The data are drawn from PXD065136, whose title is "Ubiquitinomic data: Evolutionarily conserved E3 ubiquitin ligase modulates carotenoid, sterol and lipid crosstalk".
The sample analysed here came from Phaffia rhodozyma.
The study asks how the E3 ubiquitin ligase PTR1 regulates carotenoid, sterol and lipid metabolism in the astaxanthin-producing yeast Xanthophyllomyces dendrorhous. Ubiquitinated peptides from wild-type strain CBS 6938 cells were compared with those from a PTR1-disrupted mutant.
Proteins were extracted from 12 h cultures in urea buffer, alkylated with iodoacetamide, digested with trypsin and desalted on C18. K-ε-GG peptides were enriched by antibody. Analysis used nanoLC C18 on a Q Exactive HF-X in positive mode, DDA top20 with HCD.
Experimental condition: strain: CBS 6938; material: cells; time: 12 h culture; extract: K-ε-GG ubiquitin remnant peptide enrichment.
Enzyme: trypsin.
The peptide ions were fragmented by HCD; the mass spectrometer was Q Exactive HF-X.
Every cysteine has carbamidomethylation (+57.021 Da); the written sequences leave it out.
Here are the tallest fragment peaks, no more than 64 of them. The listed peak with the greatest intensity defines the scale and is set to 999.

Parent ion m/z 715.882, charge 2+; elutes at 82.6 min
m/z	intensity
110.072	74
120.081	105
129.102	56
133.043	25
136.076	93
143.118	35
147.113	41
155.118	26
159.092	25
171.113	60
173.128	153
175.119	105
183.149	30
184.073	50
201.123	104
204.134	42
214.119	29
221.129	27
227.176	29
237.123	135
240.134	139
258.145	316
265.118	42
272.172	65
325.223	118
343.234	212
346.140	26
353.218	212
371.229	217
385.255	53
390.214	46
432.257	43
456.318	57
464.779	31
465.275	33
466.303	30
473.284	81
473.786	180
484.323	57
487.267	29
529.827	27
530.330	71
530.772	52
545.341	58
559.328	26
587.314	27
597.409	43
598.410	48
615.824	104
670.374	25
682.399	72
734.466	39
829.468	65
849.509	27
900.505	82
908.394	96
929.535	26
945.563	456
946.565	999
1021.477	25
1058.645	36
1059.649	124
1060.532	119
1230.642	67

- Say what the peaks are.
  y1+ +R at 175.12 | y4+ +TGV at 432.26 | y5+ +L at 545.34 | y6+ +H at 682.40 | y7+ +F at 829.47 | y8+ +A at 900.51 | y9+ +C at 1060.53 | y9++ at 530.77 | y10++ +L at 587.31 | y11+ +G at 1230.64 | y11++ at 615.82 | b2+ +SI at 201.12 | b3+ +G at 258.15 | b4+ +L at 371.23 | b3-H2O+ at 240.13 | b4-H2O+ at 353.22 | a2+ at 173.13 | a4+ at 343.23 | H immonium at 110.07 | F immonium at 120.08 | C(cam) immonium at 133.04

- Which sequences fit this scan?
  SIGLCAFHLTGVR, probability 0.99

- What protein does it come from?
  Predicted UDP-galactose transporter (A0A0F7SLV4), residues 647 to 659.

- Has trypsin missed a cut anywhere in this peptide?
  None were missed.

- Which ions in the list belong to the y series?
  y1, y4, y5, y6, y7, y8, y9, y10 and y11.